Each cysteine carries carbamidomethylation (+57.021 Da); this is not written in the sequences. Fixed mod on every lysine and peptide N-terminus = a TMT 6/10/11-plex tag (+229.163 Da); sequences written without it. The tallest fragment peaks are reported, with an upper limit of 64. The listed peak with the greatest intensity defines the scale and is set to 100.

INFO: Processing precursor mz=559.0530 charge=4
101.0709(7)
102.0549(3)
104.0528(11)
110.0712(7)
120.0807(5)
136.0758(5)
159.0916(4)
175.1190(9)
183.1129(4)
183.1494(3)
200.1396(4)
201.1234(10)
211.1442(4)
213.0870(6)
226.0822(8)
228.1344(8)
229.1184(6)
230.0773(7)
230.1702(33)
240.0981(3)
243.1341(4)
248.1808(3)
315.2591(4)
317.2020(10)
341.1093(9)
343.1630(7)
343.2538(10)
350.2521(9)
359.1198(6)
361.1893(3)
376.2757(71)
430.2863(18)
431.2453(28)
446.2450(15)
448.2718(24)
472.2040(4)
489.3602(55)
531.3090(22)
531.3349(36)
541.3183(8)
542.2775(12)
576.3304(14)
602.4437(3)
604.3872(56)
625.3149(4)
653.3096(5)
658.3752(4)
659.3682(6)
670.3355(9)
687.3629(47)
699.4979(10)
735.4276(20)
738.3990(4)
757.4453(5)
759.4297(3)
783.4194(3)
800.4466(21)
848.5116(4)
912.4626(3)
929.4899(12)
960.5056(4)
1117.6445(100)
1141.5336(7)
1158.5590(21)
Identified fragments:
ion	m/z
y1+ +K	376.2757
y2+ +I	489.3602
y3+ +D	604.3872
y4+ +M	735.4276
y5+ +L	848.5116
b1+ +S	317.2020
b2+ +N	431.2453
b4+ +QQ	687.3629
b5+ +L	800.4466
b6+ +E	929.4899
b8+ +ND	1158.5590
b3-NH3+	542.2775
b4-NH3+	670.3355
b5-NH3+	783.4194
b6-NH3+	912.4626
b8-NH3+	1141.5336
a3+	531.3090
a4+	659.3682
int LN-CO	200.1396
int DL-CO	201.1234
int LN	228.1344
int DL	229.1184
int ND	230.0773
int LE	243.1341
int END-H2O	341.1093
int NDL	343.1630
int END	359.1198
int LEND	472.2040
imm. Q	101.0709
imm. E	102.0549
imm. M	104.0528
tag ion	230.1702
Possible identities:
1. SNQQLENDLNLMDIK - 0.99
Chemical formula: C89[13C]8H163N23[15N]2O32S; Monoisotopic mass: 2232.1826 Da; Share of listed intensity explained: 60%; Bond coverage: 11 of 14; Protein's organism: Homo sapiens; Residues the ladder does not order: N7-D8, L9-N10

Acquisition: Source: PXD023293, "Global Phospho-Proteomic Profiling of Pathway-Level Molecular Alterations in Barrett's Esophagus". Organism of origin: Homo sapiens. Recorded for this sample: material: esophageal biopsy; multiplexed: Barrett's esophagus, paired adjacent normal and non-Barrett's control biopsies. Enzyme: trypsin. The data come from Q Exactive HF-X. The software merged each recognised isotope cluster into one peak at charge 1.